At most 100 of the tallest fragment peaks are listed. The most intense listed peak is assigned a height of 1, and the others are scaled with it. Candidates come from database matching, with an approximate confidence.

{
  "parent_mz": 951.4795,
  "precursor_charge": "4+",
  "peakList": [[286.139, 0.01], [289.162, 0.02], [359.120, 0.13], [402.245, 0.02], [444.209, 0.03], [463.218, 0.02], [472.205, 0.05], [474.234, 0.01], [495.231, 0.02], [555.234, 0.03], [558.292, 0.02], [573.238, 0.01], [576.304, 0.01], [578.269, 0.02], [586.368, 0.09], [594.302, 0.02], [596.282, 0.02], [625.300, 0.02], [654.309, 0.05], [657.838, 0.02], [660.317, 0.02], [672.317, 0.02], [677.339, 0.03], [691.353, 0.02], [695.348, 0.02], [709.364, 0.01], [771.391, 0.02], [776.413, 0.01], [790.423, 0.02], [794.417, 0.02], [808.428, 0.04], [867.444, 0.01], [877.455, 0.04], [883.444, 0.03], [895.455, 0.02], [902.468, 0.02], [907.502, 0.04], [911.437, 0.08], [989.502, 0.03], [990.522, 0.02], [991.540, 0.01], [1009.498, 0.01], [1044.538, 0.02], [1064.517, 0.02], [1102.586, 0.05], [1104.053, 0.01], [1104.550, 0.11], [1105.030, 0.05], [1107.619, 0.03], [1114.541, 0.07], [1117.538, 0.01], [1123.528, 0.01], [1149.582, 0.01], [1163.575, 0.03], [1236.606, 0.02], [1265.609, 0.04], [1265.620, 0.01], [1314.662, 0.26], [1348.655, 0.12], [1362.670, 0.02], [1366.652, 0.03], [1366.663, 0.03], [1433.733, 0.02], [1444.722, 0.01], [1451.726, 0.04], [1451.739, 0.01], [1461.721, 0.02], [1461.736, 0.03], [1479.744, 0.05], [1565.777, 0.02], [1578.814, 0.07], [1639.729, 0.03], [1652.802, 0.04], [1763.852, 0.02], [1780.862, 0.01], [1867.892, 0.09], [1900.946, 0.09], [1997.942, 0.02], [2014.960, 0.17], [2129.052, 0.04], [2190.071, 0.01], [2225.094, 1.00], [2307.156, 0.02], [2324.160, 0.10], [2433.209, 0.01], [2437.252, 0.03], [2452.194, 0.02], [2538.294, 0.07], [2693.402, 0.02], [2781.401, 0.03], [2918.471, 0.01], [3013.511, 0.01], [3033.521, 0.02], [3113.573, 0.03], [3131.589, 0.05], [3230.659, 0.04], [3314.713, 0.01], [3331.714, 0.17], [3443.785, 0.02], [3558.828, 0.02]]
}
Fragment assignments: y(2) at 289.162 | y(3) at 402.245 | y(5) at 586.368 | y(8) at 902.468 | y(9) at 989.502 | y(10) at 1102.586 | y(12) at 1314.662 | y(12)^2+ at 657.838 | y(13) at 1451.726 | y(14) at 1565.777 | y(15) at 1652.802 | y(16) at 1780.862 | y(17) at 1867.892 | y(18) at 2014.960 | y(19)^2+ at 1064.517 | y(20) at 2225.094 | y(21) at 2324.160 | y(22) at 2437.252 | y(23) at 2538.294 | y(26) at 2781.401 | y(27) at 2918.471 | y(30) at 3131.589 | y(30)^3+ at 1044.538 | y(31) at 3230.659 | y(32) at 3331.714 | y(34) at 3558.828 | b(3) at 359.120 | b(4) at 472.205 | b(6) at 672.317 | b(7) at 771.391 | b(13) at 1265.609 | b(14) at 1366.663 | b(15) at 1479.744 | b(16) at 1578.814 | y(18)-NH3 at 1997.942 | y(20)-H2O^2+ at 1104.053 | y(21)-NH3 at 2307.156 | y(30)-H2O at 3113.573 | b(6)-H2O at 654.309 | b(14)-H2O at 1348.655 | b(15)-H2O at 1461.736 | b(24)-NH3^2+ at 1236.606 | a(4) at 444.209
Best match: DENITVVGGHSGVTIVPLFSQSNHPDLSSNDALINR - 99%
Modified residues: none
Monoisotopic mass: 3801.8922 Da
Precursor error: -0.9 ppm
Intensity explained: 69%
Cleavages seen: 26 of 35
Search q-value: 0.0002
Protein match: Malate dehydrogenase (BJF96_g5591, A0A2J8CJ05)
Organism: Verticillium dahliae
Observed mass: 3801.889 Da
Order not fixed by the main ion series: D1-E2, S11-V13, P25-D26, S29-D31, A32-L33, N35-R36

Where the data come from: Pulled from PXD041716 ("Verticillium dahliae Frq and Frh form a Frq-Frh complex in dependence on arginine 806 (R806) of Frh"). Origin (species): Verticillium dahliae JR2. Experimental condition: strain: JR2; material: mycelium; medium: simulated xylem medium; time: 2 days; extract: GFP pull-down eluate. The protease here was trypsin. The peptides were measured on Q Exactive HF. The peak lists were processed by MaxQuant, which moves fragments of known charge to their 1+ m/z.